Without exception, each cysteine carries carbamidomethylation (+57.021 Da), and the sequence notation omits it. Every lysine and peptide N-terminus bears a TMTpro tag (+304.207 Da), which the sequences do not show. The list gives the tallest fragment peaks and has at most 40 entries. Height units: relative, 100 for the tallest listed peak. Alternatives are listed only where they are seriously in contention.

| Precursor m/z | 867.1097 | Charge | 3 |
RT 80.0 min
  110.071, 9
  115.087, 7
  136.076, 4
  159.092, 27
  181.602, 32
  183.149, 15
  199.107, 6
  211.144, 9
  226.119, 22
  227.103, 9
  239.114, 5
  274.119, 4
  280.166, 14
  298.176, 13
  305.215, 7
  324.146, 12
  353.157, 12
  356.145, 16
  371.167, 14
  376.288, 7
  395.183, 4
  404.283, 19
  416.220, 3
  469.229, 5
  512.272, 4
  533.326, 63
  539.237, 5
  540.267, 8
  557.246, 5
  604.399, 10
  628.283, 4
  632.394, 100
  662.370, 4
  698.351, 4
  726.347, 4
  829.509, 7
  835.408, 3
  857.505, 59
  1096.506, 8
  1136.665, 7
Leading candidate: VEVPQPLSWYPEELAWHTN
Confidence: fairly high
Alternatives: none in contention
Protein: RNA cytosine C(5)-methyltransferase NSUN2 (Nsun2, Q1HFZ0)
Position in protein: 112-130
Taxon: Mus musculus
Neutral mass: 2598.307 Da
Termini: one end was not made by the enzyme
Peak assignments:
- y3, 371.167
- y4, 557.246
- y5, 628.283
- y9, 1096.506
- b1, 404.283
- b2, 533.326
- b3, 632.394
- b5, 857.505
- y3-H2O, 353.157
- y4-H2O, 539.237
- b8-H2O, 1136.665
- a1, 376.288
- a3, 604.399
- a5, 829.509
- internal PL-CO, 183.149
- internal PE-CO, 199.107
- internal PL, 211.144
- internal PQ, 226.119
- internal PE, 227.103
- internal HT, 239.114
- internal SW, 274.119
- internal PLS-H2O, 280.166
- internal PLS, 298.176
- internal WH, 324.146
- internal PEE, 356.145
- internal AWH, 395.183
- internal PEEL, 469.229
- internal PEELA, 540.267
- internal PEELAW, 726.347
- imm(H), 110.071
- imm(Y), 136.076
- imm(W), 159.092
- intact tag, 305.215

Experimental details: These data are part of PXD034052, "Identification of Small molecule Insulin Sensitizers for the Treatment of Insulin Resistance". Organism: Mus musculus. Recorded for this sample: multiplex: pooled TMTpro-16plex channels of mixed experimental conditions. Peptides were produced with trypsin as the protease. The measurements used Orbitrap Eclipse as the mass spectrometer and HCD for fragmentation.